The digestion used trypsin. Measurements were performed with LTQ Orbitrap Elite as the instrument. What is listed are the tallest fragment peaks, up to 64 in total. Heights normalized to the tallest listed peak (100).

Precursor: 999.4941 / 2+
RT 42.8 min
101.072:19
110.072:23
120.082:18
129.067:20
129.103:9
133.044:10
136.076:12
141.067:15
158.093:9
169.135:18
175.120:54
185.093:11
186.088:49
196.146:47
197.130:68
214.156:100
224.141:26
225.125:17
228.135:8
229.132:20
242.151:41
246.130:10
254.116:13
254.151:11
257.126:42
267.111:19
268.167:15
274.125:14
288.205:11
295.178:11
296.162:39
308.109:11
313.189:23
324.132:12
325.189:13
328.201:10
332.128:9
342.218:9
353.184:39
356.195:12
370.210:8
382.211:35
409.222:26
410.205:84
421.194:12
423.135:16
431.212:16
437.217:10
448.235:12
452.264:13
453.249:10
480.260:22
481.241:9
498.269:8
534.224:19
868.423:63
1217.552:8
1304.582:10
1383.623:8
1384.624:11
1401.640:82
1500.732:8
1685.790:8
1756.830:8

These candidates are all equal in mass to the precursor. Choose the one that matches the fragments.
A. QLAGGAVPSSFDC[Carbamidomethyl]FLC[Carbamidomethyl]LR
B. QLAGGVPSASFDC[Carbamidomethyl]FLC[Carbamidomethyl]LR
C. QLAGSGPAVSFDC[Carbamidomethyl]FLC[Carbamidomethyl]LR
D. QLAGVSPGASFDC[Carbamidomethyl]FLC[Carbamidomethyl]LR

Candidate A. The b and y ions that match come to 13 for A, 10 for B, 10 for C and 10 for D.

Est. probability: 0.99
Fragment assignments:
a1 101.07
F immonium 120.08
AG internal 129.07
C(cam) immonium 133.04
y1-NH3 158.09
VP-CO internal 169.14
y1 175.12
PS internal 185.09
AGG internal 186.09
VP internal 197.13
a2 214.16
b2-H2O 224.14
b2-NH3 225.13
GAV internal 228.14
b2 242.15
LC[Carbamidomethyl]-CO internal 246.13
AGGA internal 257.13
AVP internal 268.17
LC[Carbamidomethyl] internal 274.13
y2 288.21
b3-H2O 295.18
b3-NH3 296.16
C[Carbamidomethyl]F internal 308.11
b3 313.19
GAVP internal 325.19
a4 342.22
b4-NH3 353.18
b4 370.21
b5-H2O 409.22
b5-NH3 410.21
C[Carbamidomethyl]FL internal 421.19
FDC[Carbamidomethyl] internal 423.14
y3-NH3 431.21
y3 448.24
b6-H2O 480.26
b6-NH3 481.24
b6 498.27
PSSFD internal 534.22
y6 868.42
y9 1217.55
y10 1304.58
y11-H2O 1383.62
y11-H2O isotope 1384.62
y11 1401.64
y15 1685.79
y16 1756.83